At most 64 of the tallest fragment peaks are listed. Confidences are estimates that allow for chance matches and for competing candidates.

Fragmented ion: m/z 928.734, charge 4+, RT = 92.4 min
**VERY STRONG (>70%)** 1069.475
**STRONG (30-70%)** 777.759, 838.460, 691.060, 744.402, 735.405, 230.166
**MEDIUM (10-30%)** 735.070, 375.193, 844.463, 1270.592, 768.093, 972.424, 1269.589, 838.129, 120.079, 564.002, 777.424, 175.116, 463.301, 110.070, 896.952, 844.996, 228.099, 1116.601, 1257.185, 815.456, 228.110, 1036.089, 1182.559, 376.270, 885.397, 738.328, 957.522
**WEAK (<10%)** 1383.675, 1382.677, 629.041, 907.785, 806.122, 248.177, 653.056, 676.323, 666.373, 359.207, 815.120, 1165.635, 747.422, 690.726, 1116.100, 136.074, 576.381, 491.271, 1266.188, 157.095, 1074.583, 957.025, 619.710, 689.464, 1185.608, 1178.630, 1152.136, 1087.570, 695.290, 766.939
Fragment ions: {"imm. F": 120.079, "y1": 175.116, "tag ion": 230.166, "b1": 359.207, "y3": 375.193, "b11+++": 629.041, "b8++": 666.373, "b4": 676.323, "b13+++": 691.060, "PSFFTD internal": 695.290, "y6": 738.328, "b14+++": 744.402, "b15+++": 777.424, "b16+++": 815.120, "b16+++ iso1": 815.456, "b9++": 844.996, "y7": 885.397, "y8": 972.424, "b13++": 1036.089, "y9": 1069.475, "b14++": 1116.100, "b14++ iso1": 1116.601, "b15++": 1165.635, "y10": 1182.559, "b17-NH3++": 1257.185, "y11": 1269.589, "y11 iso1": 1270.592, "y12": 1382.677, "y12 iso1": 1383.675}
Proposed peptides: {"[TMT6plex]-ETSENALK[TMT6plex]K[TMT6plex]PVADC[Carbamidomethyl]VISIPSFFTDAER": "good, 90%"}
Elemental formula: C156[13C]12H270N37[15N]3O51S; Calculated monoisotopic mass: 3710.9798 Da; Cleavages seen: 16 of 26; Protein: Heat shock 70 kDa protein 4L (Hspa4l, P48722); Location: 127-153; Protein's organism: Mus musculus; Observed mass: 3710.907 Da; Order taken from the database: T2-E4, N5-K8, P10-V11, A12-D13, F22-D24, A25-E26

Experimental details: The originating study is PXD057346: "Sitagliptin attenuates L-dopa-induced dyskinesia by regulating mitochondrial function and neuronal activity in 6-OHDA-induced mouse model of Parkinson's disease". The sample originates from Mus musculus. Recorded for this sample: run type: fraction series; material: striatum; mixed conditions: vehicle + L-dopa and sitagliptin + L-dopa; fraction: fraction 11. Digestion enzyme: trypsin. Instrument = Orbitrap Exploris 240; fragmentation = HCD.